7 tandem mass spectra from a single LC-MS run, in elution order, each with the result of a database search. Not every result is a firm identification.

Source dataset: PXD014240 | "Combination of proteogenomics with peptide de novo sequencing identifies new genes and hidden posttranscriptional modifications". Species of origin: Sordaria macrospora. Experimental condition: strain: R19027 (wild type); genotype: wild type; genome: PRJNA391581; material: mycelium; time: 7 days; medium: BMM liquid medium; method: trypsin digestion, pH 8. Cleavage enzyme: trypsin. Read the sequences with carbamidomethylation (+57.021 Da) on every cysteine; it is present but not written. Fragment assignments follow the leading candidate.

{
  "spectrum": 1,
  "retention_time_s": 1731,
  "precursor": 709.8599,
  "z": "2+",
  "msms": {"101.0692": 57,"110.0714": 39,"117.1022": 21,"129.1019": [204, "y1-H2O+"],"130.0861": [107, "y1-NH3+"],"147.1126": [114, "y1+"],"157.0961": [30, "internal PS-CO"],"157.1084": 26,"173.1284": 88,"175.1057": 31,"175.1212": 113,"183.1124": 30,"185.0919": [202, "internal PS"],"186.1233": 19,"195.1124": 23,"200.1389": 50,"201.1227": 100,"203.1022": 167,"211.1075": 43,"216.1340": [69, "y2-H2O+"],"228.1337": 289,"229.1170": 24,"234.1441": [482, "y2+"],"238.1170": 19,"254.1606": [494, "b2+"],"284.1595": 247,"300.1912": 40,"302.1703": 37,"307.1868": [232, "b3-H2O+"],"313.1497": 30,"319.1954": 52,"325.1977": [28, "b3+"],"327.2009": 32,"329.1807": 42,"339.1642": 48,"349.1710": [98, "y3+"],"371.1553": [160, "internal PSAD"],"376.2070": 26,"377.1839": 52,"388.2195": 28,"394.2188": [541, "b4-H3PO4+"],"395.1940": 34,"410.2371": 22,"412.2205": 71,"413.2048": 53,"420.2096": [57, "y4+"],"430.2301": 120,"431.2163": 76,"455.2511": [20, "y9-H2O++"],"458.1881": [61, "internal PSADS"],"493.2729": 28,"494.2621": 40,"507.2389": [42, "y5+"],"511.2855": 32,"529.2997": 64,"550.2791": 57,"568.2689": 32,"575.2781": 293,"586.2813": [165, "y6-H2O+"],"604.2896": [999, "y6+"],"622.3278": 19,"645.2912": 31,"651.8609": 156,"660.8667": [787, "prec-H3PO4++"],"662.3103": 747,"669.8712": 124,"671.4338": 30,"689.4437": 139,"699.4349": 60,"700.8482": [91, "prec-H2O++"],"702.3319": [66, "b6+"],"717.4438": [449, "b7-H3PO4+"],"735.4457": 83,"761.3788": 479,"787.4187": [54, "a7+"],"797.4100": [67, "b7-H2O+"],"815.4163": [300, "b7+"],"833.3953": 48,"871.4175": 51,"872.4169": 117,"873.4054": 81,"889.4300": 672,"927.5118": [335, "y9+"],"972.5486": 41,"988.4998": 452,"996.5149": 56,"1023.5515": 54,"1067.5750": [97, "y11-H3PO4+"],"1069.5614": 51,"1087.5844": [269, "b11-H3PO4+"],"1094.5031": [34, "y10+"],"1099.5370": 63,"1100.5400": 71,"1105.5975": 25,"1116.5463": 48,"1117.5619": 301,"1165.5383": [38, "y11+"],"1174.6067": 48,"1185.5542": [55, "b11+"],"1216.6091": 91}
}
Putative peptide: RPAS[Phospho]PLIPSADSK, fairly high, 90%
Mods: phosphorylation on S4; Order taken from the database: R1-P2, P5-L6

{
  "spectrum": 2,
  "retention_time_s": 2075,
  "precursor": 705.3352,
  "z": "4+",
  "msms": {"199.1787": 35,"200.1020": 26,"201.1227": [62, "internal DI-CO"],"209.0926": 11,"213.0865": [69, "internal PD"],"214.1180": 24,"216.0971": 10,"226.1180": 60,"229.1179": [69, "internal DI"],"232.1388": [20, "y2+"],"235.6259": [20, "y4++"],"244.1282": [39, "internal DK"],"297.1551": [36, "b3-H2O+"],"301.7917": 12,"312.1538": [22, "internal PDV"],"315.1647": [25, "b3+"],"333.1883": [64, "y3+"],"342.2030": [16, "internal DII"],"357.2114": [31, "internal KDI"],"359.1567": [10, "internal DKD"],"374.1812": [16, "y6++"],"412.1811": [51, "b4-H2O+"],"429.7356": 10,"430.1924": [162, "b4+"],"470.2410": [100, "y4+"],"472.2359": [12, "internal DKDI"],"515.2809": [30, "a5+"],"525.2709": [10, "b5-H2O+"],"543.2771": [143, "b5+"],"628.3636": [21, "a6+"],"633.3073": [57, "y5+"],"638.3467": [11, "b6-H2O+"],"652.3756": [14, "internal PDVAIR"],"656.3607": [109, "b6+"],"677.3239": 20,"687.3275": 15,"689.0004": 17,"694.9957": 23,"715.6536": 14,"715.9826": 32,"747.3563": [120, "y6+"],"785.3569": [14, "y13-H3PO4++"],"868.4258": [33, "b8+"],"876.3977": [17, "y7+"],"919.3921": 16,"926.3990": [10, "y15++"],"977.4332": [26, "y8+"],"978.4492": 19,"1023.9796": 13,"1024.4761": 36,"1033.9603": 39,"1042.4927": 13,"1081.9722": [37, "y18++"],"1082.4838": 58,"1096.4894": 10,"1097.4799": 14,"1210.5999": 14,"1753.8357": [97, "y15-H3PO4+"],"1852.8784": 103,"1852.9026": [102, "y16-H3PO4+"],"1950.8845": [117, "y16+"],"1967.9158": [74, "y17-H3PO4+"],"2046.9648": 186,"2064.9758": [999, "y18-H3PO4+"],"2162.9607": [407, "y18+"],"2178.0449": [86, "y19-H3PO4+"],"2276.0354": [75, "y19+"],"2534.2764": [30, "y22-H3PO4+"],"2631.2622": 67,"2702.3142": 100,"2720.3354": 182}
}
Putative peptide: ADKDIIPDVAIRHS[Phospho]TETENYHTGR, medium, 65% / ADKDIIPDVAIRHST[Phospho]ETENYHTGR, very low, 25%
Too few site-determining ions to place the modification firmly.

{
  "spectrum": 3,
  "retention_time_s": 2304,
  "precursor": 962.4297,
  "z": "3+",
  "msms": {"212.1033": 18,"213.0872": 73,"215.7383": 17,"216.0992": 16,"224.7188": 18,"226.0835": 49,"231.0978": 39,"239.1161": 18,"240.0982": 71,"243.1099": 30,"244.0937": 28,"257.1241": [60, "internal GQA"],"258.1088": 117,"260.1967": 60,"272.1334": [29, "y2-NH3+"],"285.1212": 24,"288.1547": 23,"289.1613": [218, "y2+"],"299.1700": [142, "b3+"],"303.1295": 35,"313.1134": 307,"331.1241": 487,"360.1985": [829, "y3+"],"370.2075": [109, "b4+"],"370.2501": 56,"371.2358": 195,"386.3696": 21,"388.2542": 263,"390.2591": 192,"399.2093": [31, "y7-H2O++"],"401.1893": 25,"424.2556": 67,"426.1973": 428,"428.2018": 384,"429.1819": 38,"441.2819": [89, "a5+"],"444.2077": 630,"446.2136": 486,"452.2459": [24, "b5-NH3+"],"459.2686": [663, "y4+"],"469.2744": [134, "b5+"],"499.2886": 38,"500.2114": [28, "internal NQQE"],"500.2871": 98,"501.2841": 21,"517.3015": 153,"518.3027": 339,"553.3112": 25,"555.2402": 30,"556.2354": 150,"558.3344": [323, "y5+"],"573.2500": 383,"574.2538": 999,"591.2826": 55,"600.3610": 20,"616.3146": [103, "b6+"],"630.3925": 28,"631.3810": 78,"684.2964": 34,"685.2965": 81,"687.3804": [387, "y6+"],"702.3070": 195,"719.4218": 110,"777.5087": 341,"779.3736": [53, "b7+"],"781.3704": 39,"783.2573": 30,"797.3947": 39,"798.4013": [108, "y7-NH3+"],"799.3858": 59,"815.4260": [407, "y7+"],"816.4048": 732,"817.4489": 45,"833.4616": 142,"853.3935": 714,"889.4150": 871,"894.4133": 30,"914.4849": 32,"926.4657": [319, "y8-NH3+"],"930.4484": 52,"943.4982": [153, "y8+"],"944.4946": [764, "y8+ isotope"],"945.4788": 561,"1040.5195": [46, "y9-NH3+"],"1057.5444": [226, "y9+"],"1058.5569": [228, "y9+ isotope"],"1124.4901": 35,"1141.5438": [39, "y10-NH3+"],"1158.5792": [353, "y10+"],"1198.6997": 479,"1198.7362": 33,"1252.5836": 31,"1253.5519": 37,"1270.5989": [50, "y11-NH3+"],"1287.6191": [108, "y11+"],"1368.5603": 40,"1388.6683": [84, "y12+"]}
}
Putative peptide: LGQAVM[Oxidation]YNDDQDETETNQQEVVANR isolated at M+2, fairly high, 95%
Mods: oxidation on M6; Order taken from the database: L1-Q3, N8-E13, N24-R25

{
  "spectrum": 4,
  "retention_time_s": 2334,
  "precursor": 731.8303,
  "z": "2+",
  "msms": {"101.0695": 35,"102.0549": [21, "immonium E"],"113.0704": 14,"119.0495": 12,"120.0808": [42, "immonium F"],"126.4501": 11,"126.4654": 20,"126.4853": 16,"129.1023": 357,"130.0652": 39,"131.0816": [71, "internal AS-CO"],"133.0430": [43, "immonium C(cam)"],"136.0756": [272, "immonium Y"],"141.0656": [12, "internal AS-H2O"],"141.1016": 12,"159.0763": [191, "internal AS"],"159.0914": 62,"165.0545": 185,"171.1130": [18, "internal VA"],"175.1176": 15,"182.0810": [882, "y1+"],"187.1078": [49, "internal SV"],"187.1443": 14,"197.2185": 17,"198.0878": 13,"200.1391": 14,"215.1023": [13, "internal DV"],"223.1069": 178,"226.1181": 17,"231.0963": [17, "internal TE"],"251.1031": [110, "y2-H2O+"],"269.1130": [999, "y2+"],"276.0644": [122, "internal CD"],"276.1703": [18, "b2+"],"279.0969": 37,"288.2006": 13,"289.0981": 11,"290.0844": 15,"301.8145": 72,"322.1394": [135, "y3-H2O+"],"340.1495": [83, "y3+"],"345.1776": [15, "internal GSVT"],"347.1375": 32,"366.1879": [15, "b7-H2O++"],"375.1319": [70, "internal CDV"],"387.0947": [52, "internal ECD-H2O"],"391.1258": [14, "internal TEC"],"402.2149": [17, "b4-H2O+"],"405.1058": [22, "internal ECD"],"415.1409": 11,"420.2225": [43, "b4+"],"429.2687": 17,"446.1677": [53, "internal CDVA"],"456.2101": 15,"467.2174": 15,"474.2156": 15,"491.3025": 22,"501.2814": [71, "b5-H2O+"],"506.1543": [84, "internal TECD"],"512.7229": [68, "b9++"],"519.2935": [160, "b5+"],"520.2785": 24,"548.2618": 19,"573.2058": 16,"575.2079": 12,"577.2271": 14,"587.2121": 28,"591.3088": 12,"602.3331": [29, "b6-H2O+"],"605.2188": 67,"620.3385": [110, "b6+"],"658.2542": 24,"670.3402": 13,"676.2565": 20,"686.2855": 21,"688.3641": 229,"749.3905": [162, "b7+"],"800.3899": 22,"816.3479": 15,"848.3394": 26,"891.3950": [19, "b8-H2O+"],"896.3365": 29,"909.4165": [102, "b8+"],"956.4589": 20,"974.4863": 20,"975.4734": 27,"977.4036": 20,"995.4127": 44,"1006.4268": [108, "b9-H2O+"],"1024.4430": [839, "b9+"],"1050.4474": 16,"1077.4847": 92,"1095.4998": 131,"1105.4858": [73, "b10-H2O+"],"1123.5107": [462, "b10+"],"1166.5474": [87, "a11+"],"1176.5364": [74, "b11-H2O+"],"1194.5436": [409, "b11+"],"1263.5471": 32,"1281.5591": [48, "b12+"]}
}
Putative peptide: KFGSVTECDVASY, high, 99%
Mods: only the fixed ones; Order taken from the database: K1-F2, G3-S4

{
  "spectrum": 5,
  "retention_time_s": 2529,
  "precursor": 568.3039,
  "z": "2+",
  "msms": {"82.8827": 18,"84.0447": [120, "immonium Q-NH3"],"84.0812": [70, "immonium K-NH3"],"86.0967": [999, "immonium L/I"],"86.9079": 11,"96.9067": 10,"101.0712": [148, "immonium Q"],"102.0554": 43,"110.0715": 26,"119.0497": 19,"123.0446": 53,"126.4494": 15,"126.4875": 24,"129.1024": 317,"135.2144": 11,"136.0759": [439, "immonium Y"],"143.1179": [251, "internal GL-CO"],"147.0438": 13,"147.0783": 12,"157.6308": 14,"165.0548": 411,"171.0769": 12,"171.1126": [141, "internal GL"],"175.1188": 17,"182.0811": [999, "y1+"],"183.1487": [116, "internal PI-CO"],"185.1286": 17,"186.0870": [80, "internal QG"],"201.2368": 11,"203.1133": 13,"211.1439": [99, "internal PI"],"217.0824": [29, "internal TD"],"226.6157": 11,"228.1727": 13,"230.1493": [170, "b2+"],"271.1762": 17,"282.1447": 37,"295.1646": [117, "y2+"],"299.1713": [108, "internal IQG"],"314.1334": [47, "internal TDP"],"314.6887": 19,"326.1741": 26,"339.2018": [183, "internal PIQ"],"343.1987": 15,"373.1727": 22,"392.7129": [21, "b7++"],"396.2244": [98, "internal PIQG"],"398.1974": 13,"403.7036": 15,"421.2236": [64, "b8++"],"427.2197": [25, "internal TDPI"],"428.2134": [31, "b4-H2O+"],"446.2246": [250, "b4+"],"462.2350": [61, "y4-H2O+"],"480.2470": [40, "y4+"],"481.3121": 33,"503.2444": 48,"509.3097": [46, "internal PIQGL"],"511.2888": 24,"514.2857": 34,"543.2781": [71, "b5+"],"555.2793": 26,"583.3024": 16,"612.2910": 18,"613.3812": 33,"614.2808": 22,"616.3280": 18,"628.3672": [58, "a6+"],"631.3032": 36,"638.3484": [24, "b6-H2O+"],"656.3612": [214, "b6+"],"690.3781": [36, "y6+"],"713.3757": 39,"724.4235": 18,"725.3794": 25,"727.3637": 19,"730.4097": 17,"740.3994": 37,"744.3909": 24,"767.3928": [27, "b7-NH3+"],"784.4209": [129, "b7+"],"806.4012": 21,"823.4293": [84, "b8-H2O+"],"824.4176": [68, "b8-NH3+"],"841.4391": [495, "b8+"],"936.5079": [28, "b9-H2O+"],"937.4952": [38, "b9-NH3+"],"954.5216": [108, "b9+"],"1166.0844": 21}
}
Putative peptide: TKTDPIQGLY, high, 99%
Mods: none; Order taken from the database: T1-K2, T3-D4

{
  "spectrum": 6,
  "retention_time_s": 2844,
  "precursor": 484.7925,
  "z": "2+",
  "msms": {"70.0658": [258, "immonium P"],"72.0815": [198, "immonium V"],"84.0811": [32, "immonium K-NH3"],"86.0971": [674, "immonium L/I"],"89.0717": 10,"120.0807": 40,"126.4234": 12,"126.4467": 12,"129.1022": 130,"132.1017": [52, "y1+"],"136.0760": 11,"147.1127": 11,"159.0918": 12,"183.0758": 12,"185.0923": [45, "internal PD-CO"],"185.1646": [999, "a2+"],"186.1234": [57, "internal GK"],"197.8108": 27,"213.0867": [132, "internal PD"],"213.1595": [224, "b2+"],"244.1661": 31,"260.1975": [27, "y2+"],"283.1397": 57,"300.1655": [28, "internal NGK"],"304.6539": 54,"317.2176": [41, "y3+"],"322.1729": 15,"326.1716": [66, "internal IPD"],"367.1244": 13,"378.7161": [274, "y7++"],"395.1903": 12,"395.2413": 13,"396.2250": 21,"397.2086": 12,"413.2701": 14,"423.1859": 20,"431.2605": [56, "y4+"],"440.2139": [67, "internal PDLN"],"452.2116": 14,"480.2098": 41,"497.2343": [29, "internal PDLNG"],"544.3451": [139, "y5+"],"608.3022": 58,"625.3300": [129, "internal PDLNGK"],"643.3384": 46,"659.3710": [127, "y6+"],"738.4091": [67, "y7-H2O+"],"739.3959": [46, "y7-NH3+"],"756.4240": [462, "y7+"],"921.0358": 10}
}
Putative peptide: VIPDLNGKL, high, 99%
Mods: none; Order taken from the database: V1-I2

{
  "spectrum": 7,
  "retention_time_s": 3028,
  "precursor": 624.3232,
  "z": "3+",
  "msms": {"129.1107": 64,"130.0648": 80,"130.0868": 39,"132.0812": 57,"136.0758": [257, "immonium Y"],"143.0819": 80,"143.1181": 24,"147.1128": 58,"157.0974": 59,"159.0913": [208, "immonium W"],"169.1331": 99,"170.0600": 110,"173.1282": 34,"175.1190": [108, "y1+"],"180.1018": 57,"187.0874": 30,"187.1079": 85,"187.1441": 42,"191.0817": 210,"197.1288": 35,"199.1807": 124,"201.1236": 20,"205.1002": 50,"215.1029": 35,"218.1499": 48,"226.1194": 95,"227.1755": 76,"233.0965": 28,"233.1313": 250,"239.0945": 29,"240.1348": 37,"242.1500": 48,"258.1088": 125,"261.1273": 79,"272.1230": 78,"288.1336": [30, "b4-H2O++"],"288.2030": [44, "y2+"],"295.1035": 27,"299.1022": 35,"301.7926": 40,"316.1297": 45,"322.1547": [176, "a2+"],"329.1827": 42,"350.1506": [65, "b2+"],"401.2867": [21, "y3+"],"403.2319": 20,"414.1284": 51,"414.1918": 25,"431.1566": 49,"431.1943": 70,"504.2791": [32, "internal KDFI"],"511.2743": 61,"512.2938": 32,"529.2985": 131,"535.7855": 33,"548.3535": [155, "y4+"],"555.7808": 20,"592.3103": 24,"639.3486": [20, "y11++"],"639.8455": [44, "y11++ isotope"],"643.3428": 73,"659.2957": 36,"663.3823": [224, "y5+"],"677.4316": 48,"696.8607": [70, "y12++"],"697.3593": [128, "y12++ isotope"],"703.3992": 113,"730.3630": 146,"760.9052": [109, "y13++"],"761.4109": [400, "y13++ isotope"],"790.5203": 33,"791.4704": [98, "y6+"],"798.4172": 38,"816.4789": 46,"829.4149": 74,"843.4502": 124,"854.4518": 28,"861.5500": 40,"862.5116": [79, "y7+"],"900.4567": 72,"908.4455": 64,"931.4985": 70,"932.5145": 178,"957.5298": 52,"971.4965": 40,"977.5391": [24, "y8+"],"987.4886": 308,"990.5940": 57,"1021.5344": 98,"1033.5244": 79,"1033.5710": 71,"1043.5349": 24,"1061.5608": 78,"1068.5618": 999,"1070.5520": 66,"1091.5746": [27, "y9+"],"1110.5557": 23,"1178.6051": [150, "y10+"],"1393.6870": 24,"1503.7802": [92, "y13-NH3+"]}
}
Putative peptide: YWKDVSNDAKDFILR isolated at M+1, high, 99%
Mods: none; Order taken from the database: Y1-W2